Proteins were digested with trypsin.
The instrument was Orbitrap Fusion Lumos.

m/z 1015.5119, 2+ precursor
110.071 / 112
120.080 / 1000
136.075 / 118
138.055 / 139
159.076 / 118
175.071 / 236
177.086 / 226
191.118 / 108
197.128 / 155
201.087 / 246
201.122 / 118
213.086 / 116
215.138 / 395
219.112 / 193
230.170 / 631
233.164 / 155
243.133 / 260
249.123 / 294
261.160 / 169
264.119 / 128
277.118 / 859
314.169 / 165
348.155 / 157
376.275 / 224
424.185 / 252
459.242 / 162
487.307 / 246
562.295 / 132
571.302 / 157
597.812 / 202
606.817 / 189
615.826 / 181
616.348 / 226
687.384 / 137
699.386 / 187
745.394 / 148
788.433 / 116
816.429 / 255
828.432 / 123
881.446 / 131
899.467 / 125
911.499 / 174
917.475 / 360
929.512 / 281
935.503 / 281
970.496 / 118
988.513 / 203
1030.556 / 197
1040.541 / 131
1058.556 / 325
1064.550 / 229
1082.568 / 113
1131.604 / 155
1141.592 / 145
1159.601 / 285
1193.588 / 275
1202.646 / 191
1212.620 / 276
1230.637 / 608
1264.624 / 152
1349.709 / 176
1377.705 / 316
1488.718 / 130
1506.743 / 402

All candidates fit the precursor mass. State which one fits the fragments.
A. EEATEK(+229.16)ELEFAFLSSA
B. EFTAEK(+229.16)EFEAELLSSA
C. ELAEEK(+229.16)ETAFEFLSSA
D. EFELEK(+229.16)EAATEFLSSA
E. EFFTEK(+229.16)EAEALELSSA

Choose C, ELAEEK(+229.16)ETAFEFLSSA.

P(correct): 99%
Fragment annotation: y2 at 177.086, y3 at 264.119, b2 at 243.133, b3 at 314.169, b6 at 929.512, b7 at 1058.556, b8 at 1159.601, b9 at 1230.637, b9^2+ at 615.826, b10 at 1377.705, b11 at 1506.743, y2-H2O at 159.076, b6-H2O at 911.499, b7-H2O at 1040.541, b8-H2O at 1141.592, b8-H2O^2+ at 571.302, b9-H2O at 1212.620, b9-H2O^2+ at 606.817, a2 at 215.138, a7 at 1030.556, a8 at 1131.604, a9 at 1202.646, a10 at 1349.709, int SS at 175.071, int AF-CO at 191.118, int AE at 201.087, int LS at 201.122, int AF at 219.112, int FL-CO at 233.164, int FE-CO at 249.123, int FL at 261.160, int FE at 277.118, int AFE at 348.155, int FEF at 424.185, int EK(+229.16) at 487.307, int EEK(+229.16) at 616.348, int AEEK(+229.16) at 687.384, int EEK(+229.16)E at 745.394, immonium F at 120.080, cleaved tag at 230.170